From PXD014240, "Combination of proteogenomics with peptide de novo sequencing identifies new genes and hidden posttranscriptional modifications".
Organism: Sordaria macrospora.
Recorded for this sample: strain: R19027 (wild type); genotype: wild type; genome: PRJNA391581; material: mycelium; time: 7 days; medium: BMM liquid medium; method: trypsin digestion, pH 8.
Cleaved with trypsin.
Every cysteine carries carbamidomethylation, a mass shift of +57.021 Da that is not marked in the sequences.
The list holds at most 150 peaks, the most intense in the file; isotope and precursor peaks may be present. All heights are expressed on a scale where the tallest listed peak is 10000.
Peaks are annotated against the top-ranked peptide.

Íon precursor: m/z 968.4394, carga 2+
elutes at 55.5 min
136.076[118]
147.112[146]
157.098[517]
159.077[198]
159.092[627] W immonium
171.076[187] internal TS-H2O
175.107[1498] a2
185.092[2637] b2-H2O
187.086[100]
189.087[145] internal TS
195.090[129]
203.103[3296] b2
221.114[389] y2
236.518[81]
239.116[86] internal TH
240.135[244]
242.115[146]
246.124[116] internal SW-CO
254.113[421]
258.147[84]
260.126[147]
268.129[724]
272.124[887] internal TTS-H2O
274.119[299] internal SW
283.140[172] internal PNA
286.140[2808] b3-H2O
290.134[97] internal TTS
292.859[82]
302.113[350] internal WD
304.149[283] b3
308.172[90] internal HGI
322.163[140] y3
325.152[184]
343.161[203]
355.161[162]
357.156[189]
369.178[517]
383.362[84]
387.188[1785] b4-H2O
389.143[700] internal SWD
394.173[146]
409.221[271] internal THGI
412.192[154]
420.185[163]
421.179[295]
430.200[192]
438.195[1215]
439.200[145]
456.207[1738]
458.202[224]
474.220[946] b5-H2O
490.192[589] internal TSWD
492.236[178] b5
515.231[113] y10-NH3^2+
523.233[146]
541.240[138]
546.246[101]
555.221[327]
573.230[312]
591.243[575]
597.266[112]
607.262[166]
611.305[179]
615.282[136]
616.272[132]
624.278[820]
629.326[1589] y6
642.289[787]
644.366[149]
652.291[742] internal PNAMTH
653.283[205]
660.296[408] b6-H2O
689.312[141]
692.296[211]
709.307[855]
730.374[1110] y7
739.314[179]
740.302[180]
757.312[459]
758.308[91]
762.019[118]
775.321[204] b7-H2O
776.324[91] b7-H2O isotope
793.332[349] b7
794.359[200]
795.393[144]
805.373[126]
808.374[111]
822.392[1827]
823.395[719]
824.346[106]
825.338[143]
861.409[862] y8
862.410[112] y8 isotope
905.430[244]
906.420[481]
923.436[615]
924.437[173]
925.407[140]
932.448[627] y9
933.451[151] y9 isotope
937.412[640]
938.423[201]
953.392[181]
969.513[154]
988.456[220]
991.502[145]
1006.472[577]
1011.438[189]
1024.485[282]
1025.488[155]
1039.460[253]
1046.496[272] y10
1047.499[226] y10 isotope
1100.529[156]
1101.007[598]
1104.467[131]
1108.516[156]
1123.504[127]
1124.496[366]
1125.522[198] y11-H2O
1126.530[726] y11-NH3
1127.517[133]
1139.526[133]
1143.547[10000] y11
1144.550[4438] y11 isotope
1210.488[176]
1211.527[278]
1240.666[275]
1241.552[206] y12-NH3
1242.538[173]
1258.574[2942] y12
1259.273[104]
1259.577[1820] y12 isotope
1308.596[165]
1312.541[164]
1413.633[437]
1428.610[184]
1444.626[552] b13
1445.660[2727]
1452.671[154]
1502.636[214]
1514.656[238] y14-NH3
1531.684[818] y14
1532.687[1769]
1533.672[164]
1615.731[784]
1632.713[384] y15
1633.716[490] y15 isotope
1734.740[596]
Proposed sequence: TTTTSWDPNAMTHGITTT
Assignment confidence: secure, 99%
Alternative assignments: none in contention
PTMs: none
Molecular formula: C81H126N22O31S
Bonds covered: 14 of 17
Species: Sordaria macrospora
Observed mass: 1934.864 Da